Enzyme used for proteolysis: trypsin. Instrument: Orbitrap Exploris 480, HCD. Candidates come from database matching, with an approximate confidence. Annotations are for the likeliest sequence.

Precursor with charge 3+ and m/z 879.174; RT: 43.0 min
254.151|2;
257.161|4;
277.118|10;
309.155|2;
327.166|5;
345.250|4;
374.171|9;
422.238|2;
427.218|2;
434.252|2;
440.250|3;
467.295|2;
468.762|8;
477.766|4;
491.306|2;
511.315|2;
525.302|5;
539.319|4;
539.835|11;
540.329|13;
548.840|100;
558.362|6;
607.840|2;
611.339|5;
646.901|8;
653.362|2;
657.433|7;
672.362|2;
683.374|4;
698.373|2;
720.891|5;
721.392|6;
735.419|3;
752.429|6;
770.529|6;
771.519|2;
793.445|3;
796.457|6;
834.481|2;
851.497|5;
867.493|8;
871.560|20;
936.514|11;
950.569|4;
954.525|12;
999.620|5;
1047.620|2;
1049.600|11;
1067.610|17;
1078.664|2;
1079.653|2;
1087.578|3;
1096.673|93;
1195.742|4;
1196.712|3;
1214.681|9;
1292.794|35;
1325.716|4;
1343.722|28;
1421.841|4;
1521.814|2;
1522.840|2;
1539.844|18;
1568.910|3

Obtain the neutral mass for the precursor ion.
The neutral mass is 2634.500 Da, from (m/z − 1.00728) × 3.

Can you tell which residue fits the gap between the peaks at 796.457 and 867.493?
The gap comes to 71.036. The residue that fits is alanine (A), residue mass 71.037.

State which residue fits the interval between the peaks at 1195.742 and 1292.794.
The residue mass of proline (P) is 97.053, which matches the gap of 97.052.

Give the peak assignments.
y3 345.250
y5 558.362
y6 657.433
y8 871.560
y9 999.620
y10 1096.673
y10^2+ 548.840
y11 1195.742
y12 1292.794
y12^2+ 646.901
y13 1421.841
y14 1568.910
b3 257.161
b5 467.295
b7 683.374
b8 796.457
b9 867.493
b9^2+ 434.252
b10 954.525
b10^2+ 477.766
b11 1067.610
b12 1214.681
b12^2+ 607.840
b13 1343.722
b13^2+ 672.362
b14^2+ 720.891
b15 1539.844
y9-18^2+ 491.306
y10-18 1078.664
y10-17 1079.653
y10-18^2+ 539.835
y10-17^2+ 540.329
b10-18 936.514
b10-18^2+ 468.762
b11-18 1049.600
b11-18^2+ 525.302
b13-18 1325.716
int(FE) 277.118
int(PQT-18) 309.155
int(PQT) 327.166
int(FEP) 374.171
int(PVPQ) 422.238
int(PLSE) 427.218
int(PQTL) 440.250
int(PQTLV) 539.319
int(PLSELA) 611.339
int(PQTLVN) 653.362
b14^2+ isotope 721.392

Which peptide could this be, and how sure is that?
AGKPLSELASIFEPVPQTLVNVVVK 0.99

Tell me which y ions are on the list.
y3, y5, y6, y8, y9, y10, y11, y12, y13 and y14.

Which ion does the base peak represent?
The annotation at m/z 548.840 is y10^2+, which stands for the last 10 residues (PQTLVNVVVK), charge 2+.